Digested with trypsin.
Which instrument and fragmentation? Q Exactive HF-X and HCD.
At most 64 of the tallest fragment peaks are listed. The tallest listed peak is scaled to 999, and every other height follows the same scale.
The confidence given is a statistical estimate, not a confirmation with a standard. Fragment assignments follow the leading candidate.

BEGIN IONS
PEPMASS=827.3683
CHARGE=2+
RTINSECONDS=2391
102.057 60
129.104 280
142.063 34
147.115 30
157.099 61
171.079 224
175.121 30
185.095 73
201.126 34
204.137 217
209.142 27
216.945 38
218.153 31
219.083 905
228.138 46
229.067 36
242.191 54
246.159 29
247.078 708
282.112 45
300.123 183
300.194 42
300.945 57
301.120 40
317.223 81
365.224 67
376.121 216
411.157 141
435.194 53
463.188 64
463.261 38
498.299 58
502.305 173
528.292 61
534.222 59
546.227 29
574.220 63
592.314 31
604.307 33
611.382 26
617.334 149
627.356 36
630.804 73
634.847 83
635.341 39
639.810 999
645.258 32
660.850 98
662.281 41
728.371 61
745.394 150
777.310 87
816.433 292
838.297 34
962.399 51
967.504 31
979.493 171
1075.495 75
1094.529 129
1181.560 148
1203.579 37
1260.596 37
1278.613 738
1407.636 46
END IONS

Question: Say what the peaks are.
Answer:
  204.137 y2 +KG
  317.223 y3 +L
  502.305 y5 +GQ
  617.334 y6 +N[Deamidated]
  745.394 y7 +Q
  816.433 y8 +A
  979.493 y9 +Y
  1094.529 y10 +D
  1181.560 y11 +S
  1278.613 y12 +P
  639.810 y12^2
  247.078 b2 +DM
  376.121 b3 +E
  838.297 b7
  300.194 y3-NH3
  728.371 y7-NH3
  1260.596 y12-H2O
  630.804 y12-H2O^2
  229.067 b2-H2O
  219.083 a2
  157.099 int(PS-CO)
  185.095 int(PS)
  242.191 int(LK)
  282.112 int(PSD-H2O)
  300.123 int(PSD)
  301.120 int(QN[Deamidated]G)
  463.188 int(PSDY)
  102.057 imm(E)

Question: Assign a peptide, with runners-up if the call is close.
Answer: DMEPSDYAQN[Deamidated]GQLKG (confidence 99%)

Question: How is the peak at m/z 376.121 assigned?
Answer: The ion b3 gives the peak at m/z 376.121; it corresponds to the first 3 residues (DME), charge 1+.

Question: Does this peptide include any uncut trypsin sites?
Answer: Number missed: 1, directly after K14.

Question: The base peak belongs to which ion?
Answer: For m/z 639.810, the assignment is y12^2: the last 12 residues (PSDYAQNGQLKG), charge 2+.

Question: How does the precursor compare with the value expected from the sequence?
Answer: Calculated m/z: 827.3567; error: +14.0 ppm.